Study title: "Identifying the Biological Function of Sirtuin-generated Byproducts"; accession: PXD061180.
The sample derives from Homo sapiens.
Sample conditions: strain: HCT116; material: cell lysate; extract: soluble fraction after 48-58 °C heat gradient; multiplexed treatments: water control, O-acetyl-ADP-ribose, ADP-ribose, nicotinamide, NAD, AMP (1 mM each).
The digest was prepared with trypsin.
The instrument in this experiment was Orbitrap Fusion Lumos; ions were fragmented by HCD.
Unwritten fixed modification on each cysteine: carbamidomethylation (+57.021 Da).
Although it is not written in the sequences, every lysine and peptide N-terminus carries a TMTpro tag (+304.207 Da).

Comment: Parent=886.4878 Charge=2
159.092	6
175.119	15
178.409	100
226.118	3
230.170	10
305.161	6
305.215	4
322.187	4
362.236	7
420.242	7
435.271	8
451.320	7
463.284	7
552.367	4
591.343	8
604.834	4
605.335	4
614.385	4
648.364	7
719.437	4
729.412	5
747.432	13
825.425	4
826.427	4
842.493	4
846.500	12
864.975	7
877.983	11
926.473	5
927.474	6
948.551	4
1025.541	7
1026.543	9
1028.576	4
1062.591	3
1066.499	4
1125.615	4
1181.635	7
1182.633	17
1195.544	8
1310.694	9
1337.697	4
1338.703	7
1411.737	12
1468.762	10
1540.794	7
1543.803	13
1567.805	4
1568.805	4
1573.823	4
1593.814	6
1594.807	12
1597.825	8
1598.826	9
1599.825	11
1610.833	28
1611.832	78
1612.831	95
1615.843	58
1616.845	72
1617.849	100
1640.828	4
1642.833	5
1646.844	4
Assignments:
* 175.119 = y_1+ +R
* 322.187 = y_2+ +F
* 435.271 = y_3+ +I
* 825.425 = y_6+ +NFE
* 926.473 = y_7+ +T
* 1025.541 = y_8+ +V
* 1181.635 = y_10+ +GV
* 362.236 = b_1+ +G
* 463.284 = b_2+ +T
* 591.343 = b_3+ +Q
* 648.364 = b_4+ +G
* 747.432 = b_5+ +V
* 846.500 = b_6+ +V
* 1337.697 = b_10+
* 305.161 = y_2-NH3+
* 719.437 = a_5+
* 305.215 = cleaved tag
Candidate peptides:
  GTQGVVTNFEIFR (90%)
Theoretical neutral mass: 1770.9589 Da; Mass error: +1.2 ppm; Matched intensity: 13%; Cleavages seen: 10 of 12; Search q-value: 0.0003; Taxon: Homo sapiens; Order not fixed by the main ion series: N8-E10